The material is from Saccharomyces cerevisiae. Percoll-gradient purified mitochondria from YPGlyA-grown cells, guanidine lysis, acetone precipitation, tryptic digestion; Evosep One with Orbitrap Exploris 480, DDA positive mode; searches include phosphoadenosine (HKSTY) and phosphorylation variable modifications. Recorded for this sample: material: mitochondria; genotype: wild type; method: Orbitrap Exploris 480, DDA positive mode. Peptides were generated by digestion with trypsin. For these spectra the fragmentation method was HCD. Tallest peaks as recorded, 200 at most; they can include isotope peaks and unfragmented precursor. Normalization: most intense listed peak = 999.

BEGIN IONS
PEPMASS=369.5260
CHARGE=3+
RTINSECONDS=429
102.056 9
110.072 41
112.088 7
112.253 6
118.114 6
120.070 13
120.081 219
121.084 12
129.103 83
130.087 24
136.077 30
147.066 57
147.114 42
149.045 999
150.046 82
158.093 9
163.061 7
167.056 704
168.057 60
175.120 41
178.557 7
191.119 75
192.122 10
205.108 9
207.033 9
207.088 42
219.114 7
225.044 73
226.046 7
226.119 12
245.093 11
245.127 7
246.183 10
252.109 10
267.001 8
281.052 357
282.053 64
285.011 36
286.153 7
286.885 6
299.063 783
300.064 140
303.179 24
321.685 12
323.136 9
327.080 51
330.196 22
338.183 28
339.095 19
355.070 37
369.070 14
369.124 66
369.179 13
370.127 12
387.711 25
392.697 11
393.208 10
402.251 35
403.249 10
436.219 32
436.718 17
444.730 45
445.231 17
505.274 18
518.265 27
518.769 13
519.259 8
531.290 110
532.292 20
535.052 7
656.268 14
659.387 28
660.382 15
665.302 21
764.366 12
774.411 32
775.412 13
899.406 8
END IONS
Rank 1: AFNDKEVQR, 0.99
Mods: none
Molecular formula: C47H75N15O16
Monoisotopic mass: 1105.5516 Da
Mass error: +4.1 ppm
Explained intensity: 17%
Bonds covered: 8 of 8
Protein: Iron-sulfur cluster biogenesis chaperone, mitochondrial (SSQ1, Q05931)
Organism: Saccharomyces cerevisiae
Observed mass: 1105.556 Da
Order taken from the database: none
Fragment assignments:
- Imm-F, 120.081
- y4, 531.290
- a2, 191.119
- y7++, 444.730
- y1, 175.120
- y3, 402.251
- y6, 774.411
- y7-NH3++, 436.219
- y5, 659.387
- y8++, 518.265
- y6++, 387.711
- y2, 303.179
- y5++, 330.196
- y4 M+1, 532.292
- y7-NH3++ M+1, 436.718
- y7++ M+1, 445.231
- y6 M+1, 775.412
- y8++ M+1, 518.769
- Imm-F M+1, 121.084
- y5-NH3++, 321.685
- a2 M+1, 192.122
- Imm-E, 102.056
- y1-NH3, 158.093
- y2-NH3, 286.153
- b2, 219.114
- Imm-R-NH3, 112.088